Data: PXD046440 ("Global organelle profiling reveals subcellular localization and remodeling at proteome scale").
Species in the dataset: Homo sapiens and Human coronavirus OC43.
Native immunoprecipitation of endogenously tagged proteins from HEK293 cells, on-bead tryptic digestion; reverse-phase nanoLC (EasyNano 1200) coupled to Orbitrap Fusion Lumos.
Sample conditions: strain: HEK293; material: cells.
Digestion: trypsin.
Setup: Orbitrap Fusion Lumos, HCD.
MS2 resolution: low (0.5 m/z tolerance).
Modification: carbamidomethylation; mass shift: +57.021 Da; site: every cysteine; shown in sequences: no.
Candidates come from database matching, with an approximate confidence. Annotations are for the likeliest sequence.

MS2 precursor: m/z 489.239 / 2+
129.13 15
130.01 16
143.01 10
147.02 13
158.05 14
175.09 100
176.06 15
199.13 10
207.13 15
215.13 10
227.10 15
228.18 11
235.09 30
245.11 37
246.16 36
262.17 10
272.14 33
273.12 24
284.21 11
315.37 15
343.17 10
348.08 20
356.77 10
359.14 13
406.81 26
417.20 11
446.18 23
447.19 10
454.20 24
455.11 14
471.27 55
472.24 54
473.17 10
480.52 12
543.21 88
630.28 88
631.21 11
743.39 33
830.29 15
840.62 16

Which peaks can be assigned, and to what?
175.09 y1+, 272.14 y2+, 359.14 y3+, 446.18 y4+, 543.21 y5+, 630.28 y6+, 743.39 y7+, 830.29 y8+, 235.09 b2+, 348.08 b3+, 158.05 y1-NH3+, 417.20 b4-H2O+, 207.13 a2+, 631.21 y6+ isotope

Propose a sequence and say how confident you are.
M(ox)SLSPSSPR - confident

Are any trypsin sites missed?
Missed sites: 0.

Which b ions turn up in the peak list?
b2 and b3.

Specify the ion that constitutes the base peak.
m/z 175.09, ion y1+, the last residue (R), charge 1+.

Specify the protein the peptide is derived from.
Ankyrin repeat and LEM domain-containing protein 2 (ANKLE2, Q86XL3, Homo sapiens), residues 801 to 809.